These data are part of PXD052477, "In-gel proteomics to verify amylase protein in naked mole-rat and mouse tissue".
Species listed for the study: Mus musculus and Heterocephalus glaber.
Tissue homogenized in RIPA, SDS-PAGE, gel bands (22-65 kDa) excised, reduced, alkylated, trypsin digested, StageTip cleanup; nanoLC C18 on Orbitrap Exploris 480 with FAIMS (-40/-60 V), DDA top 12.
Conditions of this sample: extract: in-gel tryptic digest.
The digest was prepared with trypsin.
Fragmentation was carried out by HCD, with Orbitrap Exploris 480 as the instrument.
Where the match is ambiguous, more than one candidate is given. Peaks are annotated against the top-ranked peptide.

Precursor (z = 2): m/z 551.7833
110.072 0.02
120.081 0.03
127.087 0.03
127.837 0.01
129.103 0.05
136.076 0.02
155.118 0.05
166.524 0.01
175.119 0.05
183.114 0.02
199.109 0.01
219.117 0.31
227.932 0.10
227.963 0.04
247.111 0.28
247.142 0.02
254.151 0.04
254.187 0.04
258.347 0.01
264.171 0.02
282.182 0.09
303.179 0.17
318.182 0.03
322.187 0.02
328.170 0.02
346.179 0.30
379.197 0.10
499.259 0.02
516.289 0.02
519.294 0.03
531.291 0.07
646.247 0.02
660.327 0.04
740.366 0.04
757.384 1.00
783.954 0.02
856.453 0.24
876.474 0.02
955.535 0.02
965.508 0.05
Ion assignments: 175.119 y1 | 183.114 b2-CH4SO | 219.117 a2 | 247.111 b2 | 282.182 b3-CH4SO | 303.179 y3 | 318.182 a3 | 328.170 b3-H2O | 346.179 b3 | 379.197 y7^2 | 531.291 y5 | 660.327 y6 | 740.366 y7-NH3 | 757.384 y7 | 856.453 y8
Call: M[Oxidation]VVPELDGAR
Probability: 0.99
Mods: oxidation on M1; Formula: C46H79N13O16S; Calculated mass: 1101.5488 Da; Mass error: +2.9 ppm; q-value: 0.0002; Precursor neutral mass: 1101.552 Da; Residues the ladder does not order: M1-V2, L6-D7, G8-A9